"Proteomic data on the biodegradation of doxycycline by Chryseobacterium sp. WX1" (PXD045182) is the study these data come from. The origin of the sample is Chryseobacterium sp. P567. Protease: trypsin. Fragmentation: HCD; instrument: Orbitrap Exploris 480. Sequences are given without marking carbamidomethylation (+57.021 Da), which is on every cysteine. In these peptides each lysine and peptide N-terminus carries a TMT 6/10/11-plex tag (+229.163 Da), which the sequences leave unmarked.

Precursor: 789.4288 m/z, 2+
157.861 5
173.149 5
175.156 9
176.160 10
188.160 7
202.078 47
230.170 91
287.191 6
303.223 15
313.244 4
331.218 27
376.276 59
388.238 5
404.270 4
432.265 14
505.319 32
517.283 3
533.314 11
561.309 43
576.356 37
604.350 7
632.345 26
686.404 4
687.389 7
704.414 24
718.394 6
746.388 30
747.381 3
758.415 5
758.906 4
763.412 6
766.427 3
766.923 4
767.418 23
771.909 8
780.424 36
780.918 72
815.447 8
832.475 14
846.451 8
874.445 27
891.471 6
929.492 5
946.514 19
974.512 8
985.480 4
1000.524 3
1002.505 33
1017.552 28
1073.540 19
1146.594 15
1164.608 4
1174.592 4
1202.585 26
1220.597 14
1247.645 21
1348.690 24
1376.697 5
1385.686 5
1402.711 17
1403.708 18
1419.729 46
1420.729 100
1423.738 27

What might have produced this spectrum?
TTEANQQAEK - very high

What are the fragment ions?
230.170 cleaved tag
780.918 precursor-17^2+
376.276 y1
561.309 b3
576.356 y3
780.424 precursor-18^2+
1002.505 b7
505.319 y2
746.388 b5
1017.552 y7
874.445 b6
331.218 b1
1202.585 b9
632.345 b4
704.414 y4
1247.645 y9
946.514 y6
1073.540 b8
303.223 a1
1146.594 y8
832.475 y5
432.265 b2
533.314 a3
846.451 a6
974.512 a7
815.447 y5-17
604.350 a4
687.389 y4-17
718.394 a5
929.492 y6-17
1174.592 a9
686.404 y4-18
404.270 a2
985.480 b7-17
1000.524 y7-17